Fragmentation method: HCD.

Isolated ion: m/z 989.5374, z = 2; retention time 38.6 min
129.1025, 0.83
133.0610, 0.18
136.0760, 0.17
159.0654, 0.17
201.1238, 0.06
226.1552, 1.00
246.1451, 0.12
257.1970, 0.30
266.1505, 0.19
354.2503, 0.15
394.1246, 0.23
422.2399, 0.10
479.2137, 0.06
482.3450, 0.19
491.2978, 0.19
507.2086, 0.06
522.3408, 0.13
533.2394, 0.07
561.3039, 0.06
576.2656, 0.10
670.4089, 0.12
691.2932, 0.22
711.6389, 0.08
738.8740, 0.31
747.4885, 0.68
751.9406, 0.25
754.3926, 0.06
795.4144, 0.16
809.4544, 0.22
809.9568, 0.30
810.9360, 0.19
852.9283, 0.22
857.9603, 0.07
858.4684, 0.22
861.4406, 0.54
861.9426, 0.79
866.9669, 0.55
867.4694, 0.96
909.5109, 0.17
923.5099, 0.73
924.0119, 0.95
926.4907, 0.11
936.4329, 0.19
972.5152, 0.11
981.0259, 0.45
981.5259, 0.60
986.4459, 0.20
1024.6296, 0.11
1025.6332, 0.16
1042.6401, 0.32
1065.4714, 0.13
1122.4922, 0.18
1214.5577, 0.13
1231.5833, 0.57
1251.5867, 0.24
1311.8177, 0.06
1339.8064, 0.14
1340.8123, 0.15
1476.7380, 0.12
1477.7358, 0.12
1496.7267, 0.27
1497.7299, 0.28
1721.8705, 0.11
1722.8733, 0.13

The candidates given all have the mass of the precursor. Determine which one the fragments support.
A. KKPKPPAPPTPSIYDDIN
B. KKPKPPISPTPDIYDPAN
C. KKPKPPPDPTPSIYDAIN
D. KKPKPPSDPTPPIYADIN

Choice A (KKPKPPAPPTPSIYDDIN). Matched b and y ions: 18 for A, 8 for B, 10 for C and 11 for D.

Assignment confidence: almost certain
Peak identities:
| m/z | ion |
|---|---|
| 133.0610 | y1 |
| 136.0760 | Imm-Y |
| 201.1238 | internal SI |
| 226.1552 | internal KP |
| 246.1451 | y2 |
| 257.1970 | b2 |
| 266.1505 | internal PPA |
| 354.2503 | b3 |
| 394.1246 | internal YDD |
| 479.2137 | internal SIYD |
| 482.3450 | b4 |
| 491.2978 | internal PKPPA |
| 507.2086 | internal IYDD |
| 561.3039 | internal PPAPPT |
| 576.2656 | internal PSIYD |
| 670.4089 | b13++ |
| 691.2932 | internal PSIYDD |
| 747.4885 | b7 |
| 751.9406 | b14++ |
| 809.4544 | b15++ |
| 809.9568 | b15++ iso1 |
| 852.9283 | y16-NH3++ |
| 857.9603 | b16-H2O++ |
| 861.4406 | y16++ |
| 861.9426 | y16++ iso1 |
| 866.9669 | b16++ |
| 867.4694 | b16++ iso1 |
| 923.5099 | b17++ |
| 924.0119 | b17++ iso1 |
| 936.4329 | y8 |
| 981.0259 | precursor-NH3++ |
| 981.5259 | precursor-NH3++ iso1 |
| 1024.6296 | b10-H2O |
| 1042.6401 | b10 |
| 1214.5577 | y11-NH3 |
| 1231.5833 | y11 |
| 1311.8177 | a13 |
| 1339.8064 | b13 |
| 1340.8123 | b13 iso1 |
| 1496.7267 | y14 |
| 1497.7299 | y14 iso1 |
| 1721.8705 | y16 |
| 1722.8733 | y16 iso1 |